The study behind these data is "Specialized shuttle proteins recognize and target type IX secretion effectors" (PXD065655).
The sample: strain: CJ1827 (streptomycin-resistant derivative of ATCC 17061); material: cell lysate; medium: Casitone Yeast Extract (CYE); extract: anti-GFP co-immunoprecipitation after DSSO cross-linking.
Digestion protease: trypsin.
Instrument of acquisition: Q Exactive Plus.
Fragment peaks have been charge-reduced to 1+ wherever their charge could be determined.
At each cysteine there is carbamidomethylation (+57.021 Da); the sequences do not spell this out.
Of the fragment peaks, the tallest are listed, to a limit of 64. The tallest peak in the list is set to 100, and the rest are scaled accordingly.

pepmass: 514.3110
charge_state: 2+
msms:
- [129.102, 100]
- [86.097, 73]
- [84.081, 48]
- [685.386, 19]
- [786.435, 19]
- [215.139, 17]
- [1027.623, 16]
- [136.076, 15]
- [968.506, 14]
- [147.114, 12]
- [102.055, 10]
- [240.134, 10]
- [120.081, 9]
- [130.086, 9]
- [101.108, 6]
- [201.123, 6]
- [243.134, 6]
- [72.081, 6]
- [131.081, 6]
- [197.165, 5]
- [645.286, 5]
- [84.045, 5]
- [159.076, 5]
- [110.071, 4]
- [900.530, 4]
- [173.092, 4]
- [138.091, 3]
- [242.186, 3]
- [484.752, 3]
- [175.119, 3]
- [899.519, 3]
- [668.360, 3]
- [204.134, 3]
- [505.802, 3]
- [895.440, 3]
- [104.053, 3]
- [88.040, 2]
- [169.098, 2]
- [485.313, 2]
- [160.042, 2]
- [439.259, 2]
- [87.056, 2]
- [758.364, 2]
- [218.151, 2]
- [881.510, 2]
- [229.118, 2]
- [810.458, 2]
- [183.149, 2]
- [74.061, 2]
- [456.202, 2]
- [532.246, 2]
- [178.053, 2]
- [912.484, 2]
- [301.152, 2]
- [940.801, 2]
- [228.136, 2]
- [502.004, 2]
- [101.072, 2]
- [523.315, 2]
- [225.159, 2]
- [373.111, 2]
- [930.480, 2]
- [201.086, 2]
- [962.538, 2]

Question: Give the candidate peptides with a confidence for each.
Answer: KLTPEQLAK
Match confidence: firm

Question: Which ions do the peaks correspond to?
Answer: immonium T at 74.061; immonium E-H2O at 84.045; immonium K-NH3 at 84.081; immonium L/I at 86.097; immonium Q at 101.072; a1 at 101.108; immonium E at 102.055; y1-H2O at 129.102; y1-NH3 at 130.086; y1 at 147.114; y2-NH3 at 201.123; y2 at 218.151; b2-NH3 at 225.159; b2 at 242.186; p-NH3(2+) at 505.802; y6-NH3 at 668.360; y6 at 685.386; y7 at 786.435; b8 at 881.510; y8 at 899.519